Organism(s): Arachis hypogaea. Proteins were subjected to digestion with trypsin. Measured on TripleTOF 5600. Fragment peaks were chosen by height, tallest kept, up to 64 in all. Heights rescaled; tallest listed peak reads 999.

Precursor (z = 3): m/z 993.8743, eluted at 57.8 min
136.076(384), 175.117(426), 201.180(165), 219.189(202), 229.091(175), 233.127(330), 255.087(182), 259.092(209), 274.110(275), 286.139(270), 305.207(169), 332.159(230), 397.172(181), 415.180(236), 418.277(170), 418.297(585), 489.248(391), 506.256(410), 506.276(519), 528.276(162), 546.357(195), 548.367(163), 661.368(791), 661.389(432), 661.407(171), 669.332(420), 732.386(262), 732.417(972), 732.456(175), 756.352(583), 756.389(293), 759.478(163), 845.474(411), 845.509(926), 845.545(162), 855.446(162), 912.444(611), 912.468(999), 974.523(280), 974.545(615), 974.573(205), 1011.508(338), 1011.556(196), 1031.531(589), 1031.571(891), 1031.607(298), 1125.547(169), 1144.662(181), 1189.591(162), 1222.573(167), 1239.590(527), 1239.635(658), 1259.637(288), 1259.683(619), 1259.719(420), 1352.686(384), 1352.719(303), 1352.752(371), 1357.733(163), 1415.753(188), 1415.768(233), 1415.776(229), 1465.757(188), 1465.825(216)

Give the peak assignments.
y1 +R at 175.117, y4 +PYA at 506.276, y5 +Y at 669.332, y6 +S at 756.352, y7 +V at 855.446, y8 +G at 912.468, y9 +V at 1011.508, y10 +N at 1125.547, y11 +N at 1239.590, y12 +I at 1352.686, y13 +L at 1465.757, b1 +[iTRAQ8plex]-I at 418.297, b2 +Q at 546.357, b3 +D at 661.389, b4 +A at 732.417, b5 +I at 845.509, b6 +E at 974.545, b7 +G at 1031.571, b8 +L at 1144.662, b9 +D at 1259.683, b11 +VG at 1415.768, y4-NH3 at 489.248, y11-NH3 at 1222.573, int GLD at 286.139, int PYA at 332.159, int EGLD at 415.180, imm Y at 136.076

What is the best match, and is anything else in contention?
[iTRAQ8plex]-IQDAIEGLDVGVLINNVGVSYPYAR - 99%

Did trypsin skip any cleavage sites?
Missed sites: 0.